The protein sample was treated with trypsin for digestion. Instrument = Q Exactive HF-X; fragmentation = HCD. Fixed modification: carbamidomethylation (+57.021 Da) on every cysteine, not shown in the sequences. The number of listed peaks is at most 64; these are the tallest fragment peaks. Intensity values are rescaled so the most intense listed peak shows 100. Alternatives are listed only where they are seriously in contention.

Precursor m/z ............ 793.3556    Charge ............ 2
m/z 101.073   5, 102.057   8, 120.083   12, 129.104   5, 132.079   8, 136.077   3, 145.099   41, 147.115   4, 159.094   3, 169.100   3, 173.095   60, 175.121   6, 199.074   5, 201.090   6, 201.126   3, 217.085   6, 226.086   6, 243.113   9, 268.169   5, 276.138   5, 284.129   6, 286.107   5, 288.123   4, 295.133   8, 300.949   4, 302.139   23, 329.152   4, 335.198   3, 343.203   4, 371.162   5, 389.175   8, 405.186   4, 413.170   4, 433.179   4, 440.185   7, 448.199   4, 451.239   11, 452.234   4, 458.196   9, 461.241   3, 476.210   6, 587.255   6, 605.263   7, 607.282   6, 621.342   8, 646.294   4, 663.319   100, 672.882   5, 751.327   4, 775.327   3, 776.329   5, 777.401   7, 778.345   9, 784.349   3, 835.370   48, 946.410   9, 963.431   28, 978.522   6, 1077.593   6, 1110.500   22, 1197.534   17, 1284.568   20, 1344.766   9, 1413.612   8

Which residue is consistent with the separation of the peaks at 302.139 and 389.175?
Taking the difference yields 87.036, in agreement with serine (S), residue mass 87.032.

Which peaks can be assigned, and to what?
y2 +FE 295.133, y3 +R 451.239, y5 +PD 663.319, y6 +D 778.345, y7 +G 835.370, y8 +Q 963.431, y9 +F 1110.500, y10 +S 1197.534, y11 +S 1284.568, y12 +E 1413.612, b2 +TA 173.095, b3 +E 302.139, b4 +S 389.175, b5 +S 476.210, y5-NH3 646.294, y8-NH3 946.410, b3-H2O 284.129, b4-H2O 371.162, b5-H2O 458.196, b6-H2O 605.263, a2 145.099, precursor-H2O++ 784.349, int. ES-H2O 199.074, int. AE 201.090, int. ES 217.085, int. FQ 276.138, int. AES 288.123, Imm-Q 101.073, Imm-E 102.057, Imm-F 120.083

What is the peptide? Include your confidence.
TAESSFQGDPDRFE (secure, 99%)

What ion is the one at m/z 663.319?
Peak m/z 663.319 -> y5: the last 5 residues (PDRFE), charge 1+.

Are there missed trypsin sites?
Missed sites: 1, after R12.